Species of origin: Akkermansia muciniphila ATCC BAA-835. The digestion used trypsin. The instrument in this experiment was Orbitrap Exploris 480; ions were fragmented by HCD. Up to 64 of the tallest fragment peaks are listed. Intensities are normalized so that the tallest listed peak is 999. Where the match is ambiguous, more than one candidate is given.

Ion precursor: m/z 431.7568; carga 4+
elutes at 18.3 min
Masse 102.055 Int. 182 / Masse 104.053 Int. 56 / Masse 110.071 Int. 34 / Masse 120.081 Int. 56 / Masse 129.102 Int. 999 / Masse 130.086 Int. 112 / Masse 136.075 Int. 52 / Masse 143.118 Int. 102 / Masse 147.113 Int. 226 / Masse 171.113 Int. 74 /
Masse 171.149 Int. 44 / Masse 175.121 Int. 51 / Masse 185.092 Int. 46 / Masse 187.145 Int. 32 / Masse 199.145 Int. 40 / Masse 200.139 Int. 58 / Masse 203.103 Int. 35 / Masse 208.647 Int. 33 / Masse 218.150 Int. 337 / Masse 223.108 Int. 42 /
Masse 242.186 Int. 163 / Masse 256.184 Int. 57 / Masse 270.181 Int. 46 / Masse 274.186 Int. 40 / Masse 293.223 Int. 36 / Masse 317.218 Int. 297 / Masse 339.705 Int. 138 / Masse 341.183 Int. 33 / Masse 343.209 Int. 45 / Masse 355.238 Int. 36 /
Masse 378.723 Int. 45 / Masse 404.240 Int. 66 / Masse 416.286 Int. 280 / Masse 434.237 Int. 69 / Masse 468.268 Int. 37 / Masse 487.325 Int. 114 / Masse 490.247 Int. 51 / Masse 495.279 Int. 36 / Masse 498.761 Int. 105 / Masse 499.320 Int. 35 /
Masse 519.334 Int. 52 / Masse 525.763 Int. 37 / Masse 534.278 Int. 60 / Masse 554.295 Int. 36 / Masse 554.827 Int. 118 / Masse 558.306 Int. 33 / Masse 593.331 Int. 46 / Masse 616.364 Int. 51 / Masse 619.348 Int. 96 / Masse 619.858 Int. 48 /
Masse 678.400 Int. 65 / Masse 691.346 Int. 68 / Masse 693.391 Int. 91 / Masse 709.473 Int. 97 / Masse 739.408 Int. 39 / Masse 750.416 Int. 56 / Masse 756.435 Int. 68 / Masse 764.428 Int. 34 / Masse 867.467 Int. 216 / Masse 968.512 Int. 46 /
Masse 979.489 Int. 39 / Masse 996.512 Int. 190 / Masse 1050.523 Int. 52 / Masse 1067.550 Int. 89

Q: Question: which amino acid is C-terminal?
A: K, that is, lysine.

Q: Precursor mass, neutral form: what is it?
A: 1722.998 Da. Working: subtract the proton mass 1.00728 from the m/z, then multiply by 4.

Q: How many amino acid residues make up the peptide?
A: It has 16 residues.

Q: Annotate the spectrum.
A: 129.10 y1-H2O; 218.15 y2; 317.22 y3; 416.29 y4; 147.11 y1; 102.06 imm. E; 242.19 b2; 554.83 b10(2+); 487.33 y5; 130.09 y1-NH3; 619.35 b11(2+); 693.39 y13(2+); 200.14 y2-H2O; 616.36 y6; 593.33 y11(2+); 270.18 b5(2+); 208.65 y4(2+)

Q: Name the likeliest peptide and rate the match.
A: LKPSILRDGQEAVVAK, firm

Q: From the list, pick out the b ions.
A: b2, b5, b10 and b11.

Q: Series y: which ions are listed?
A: y1, y2, y3, y4, y5, y6, y11 and y13.